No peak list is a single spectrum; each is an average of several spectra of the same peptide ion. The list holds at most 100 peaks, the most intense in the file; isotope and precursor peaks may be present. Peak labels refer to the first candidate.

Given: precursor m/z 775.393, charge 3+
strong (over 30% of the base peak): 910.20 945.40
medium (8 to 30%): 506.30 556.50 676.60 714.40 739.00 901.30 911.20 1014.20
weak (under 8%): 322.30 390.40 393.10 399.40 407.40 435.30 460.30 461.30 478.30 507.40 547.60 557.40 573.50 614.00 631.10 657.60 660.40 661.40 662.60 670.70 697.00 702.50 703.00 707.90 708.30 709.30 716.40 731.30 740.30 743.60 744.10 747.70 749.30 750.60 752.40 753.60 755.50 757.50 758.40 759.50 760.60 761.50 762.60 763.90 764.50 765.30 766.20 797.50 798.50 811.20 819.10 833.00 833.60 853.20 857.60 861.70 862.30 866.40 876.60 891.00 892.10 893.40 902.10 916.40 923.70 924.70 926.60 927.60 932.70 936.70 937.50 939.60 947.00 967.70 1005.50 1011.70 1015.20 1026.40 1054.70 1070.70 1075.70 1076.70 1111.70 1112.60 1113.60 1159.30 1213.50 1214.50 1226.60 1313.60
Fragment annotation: b4 (435.30) | y4 (460.30) | y4 13C (461.30) | a5 (478.30) | b5 (506.30) | b5 13C (507.40) | y10++ (556.50) | y5 (573.50) | y6 (660.40) | y6 13C (661.40) | y19+++ (676.60) | y20+++ (714.40) | y13++ (739.00) | b15++ (764.50) | y7 (797.50) | y7 13C (798.50) | b16++ (833.00) | y17-H2O++ or y17-NH3++ (901.30) | y17++ (910.20) | y8 (926.60) | y18++ (945.40) | y19++ (1014.20) | b21++ (1075.70) | y10 (1111.70) | y10 13C (1112.60) | b12 (1213.50) | b12 13C (1214.50)
Putative IDs:
1) ALLHAPTGSYSDGQEHSISVVR (confidence 0.99)
Molecular formula: C100H158N30O34 | Bonds covered: 12 of 21 | Order not shown by the fragments: A1-L2, P6-S9, Y10-D12, G13-Q14, S19-V21

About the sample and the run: Material from Rattus norvegicus was analysed. Fragment ions were generated by CID. Fragments were measured at unit resolution, so match them within 0.5 m/z.